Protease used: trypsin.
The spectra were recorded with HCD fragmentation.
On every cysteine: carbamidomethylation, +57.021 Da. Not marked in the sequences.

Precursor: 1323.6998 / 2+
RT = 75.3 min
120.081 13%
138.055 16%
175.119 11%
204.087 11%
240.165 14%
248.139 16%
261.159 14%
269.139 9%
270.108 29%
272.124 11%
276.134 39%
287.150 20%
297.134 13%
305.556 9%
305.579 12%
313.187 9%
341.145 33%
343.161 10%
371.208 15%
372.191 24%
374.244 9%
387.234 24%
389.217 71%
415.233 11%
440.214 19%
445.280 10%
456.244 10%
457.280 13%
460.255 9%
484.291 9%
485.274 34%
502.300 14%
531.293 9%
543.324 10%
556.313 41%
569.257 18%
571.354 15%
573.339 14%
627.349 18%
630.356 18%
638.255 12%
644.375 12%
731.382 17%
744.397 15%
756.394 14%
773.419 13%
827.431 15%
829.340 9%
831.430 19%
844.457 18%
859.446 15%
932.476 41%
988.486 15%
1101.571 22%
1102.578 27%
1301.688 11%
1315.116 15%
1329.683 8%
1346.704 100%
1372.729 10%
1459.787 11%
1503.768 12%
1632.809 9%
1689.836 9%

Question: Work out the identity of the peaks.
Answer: [(120.081, "immonium F"), (240.165, "y2+"), (248.139, "a2+"), (261.159, "internal FL"), (272.124, "internal AAE"), (276.134, "b2+"), (343.161, "internal AAEA"), (371.208, "b3-H2O+"), (372.191, "b3-NH3+"), (374.244, "internal FLL"), (387.234, "y3+"), (389.217, "b3+"), (415.233, "internal IPFG"), (445.280, "internal FLLA"), (484.291, "b4-H2O+"), (485.274, "b4-NH3+"), (502.300, "b4+"), (543.324, "y5+"), (556.313, "b5-NH3+"), (573.339, "b5+"), (627.349, "b6-NH3+"), (630.356, "y6+"), (644.375, "b6+"), (744.397, "y7+"), (756.394, "b7-NH3+"), (773.419, "b7+"), (827.431, "b8-NH3+"), (831.430, "y8+"), (844.457, "b8+"), (932.476, "y9+"), (1102.578, "y11+"), (1329.683, "y13-NH3+"), (1346.704, "y13+"), (1459.787, "y14+"), (1689.836, "y16+")]

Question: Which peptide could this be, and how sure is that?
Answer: QFLLAAEAIDDIPFGITSNSGVFSK[+6.0201]
Confidence: probable